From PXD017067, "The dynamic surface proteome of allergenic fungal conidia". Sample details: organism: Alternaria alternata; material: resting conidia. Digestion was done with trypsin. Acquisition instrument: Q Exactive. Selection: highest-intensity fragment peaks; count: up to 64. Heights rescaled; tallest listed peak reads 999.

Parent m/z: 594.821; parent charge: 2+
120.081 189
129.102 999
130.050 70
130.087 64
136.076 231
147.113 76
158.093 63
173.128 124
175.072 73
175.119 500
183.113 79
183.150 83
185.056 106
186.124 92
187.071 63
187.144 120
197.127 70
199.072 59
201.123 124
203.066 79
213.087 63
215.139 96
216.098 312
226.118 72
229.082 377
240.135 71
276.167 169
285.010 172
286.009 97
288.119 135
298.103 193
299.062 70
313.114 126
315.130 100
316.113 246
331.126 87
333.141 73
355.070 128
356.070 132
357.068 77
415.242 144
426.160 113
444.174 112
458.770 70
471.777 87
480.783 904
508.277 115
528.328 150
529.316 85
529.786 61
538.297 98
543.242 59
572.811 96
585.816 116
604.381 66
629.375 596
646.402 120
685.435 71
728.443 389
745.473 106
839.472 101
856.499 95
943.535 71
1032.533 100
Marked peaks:
158.093  y_1-NH3
173.128  internal VT-CO
175.072  internal DS-CO
175.119  y_1
183.113  internal VT-H2O
185.056  internal DS-H2O
187.144  internal TL-CO
197.127  internal TL-H2O
201.123  internal VT
203.066  internal DS
215.139  internal TL
216.098  internal SQ
229.082  b_2
276.167  y_2
288.119  a_3
298.103  b_3-H2O
313.114  internal DSQ-H2O
316.113  b_3
331.126  internal DSQ
415.242  y_3-NH3
426.160  b_4-H2O
444.174  b_4
471.777  y_8-H2O++
480.783  y_8++
528.328  y_4-NH3
529.786  y_9-NH3++
538.297  y_9++
543.242  b_5
585.816  parent-H2O++
629.375  y_5-NH3
646.402  y_5
728.443  y_6-NH3
745.473  y_6
856.499  y_7-NH3
943.535  y_8-NH3
Best hit: [Acetyl]-ADSQVTLRTR - 99%
Chemical formula: C48H85N17O18
Theoretical neutral mass: 1187.6258 Da
Intensity explained: 63%
Bond coverage: 7 of 9
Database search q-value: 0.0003